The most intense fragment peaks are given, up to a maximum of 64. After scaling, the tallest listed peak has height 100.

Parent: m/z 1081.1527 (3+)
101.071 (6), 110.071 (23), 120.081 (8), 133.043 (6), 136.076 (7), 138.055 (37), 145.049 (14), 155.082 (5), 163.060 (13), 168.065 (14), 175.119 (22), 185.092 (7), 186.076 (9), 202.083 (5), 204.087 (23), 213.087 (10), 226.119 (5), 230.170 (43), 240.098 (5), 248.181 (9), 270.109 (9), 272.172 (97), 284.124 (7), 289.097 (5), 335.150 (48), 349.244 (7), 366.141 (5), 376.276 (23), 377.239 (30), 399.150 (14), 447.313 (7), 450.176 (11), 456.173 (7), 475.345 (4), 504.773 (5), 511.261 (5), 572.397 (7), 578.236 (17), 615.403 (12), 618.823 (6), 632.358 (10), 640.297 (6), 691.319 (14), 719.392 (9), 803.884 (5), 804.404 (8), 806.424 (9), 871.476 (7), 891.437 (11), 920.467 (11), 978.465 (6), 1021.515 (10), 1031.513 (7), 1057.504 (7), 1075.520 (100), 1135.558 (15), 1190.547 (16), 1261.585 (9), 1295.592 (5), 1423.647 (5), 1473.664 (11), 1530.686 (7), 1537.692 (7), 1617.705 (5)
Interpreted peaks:
1075.520,y9
335.150,y2
230.170,whole tag
377.239,b1
175.119,y1
578.236,y4
1190.547,y10
1135.558,b9
399.150,internal PDAD
691.319,y5
891.437,y7
1473.664,y13
920.467,b7
450.176,y3
213.087,internal PD
1021.515,b8
632.358,b4
719.392,b5
806.424,b6
270.109,internal GPD
1261.585,y11
804.404,y6
120.081,imm F
1530.686,y14
1537.692,b12
349.244,a1
1057.504,y9-18
185.092,internal PS
284.124,internal PDA
133.043,imm C(cam)
101.071,imm Q
978.465,y8
1423.647,b11
1295.592,b10
155.082,internal PG
202.083,internal SN
1617.705,y15
289.097,internal C(cam)Q
Possible identities:
* (tmt)-FPGTSSNTNC(cam)QNSSGPDADPSSLLQDC(cam)R, very strong
PTMs: a TMT 6/10/11-plex tag on the N-terminus, carbamidomethylation on C10 and carbamidomethylation on C27
Molecular formula: C127[13C]4H206N39[15N]O52S2
Theoretical neutral mass: 3240.4251 Da
Intensity explained: 60%
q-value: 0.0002
Measured neutral mass: 3240.436 Da

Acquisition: The sample was obtained from Rattus norvegicus. Experimental condition: strain: INS-1E; material: cell lysate; medium: Krebs-Ringer bicarbonate HEPES buffer; extract: TiO2 phosphopeptide-enriched; multiplexed conditions: high glucose 16.7 mM and low glucose 2.5 mM at 5, 30 and 60 min. The enzyme used for digestion was trypsin. Instrument used: LTQ Orbitrap Elite.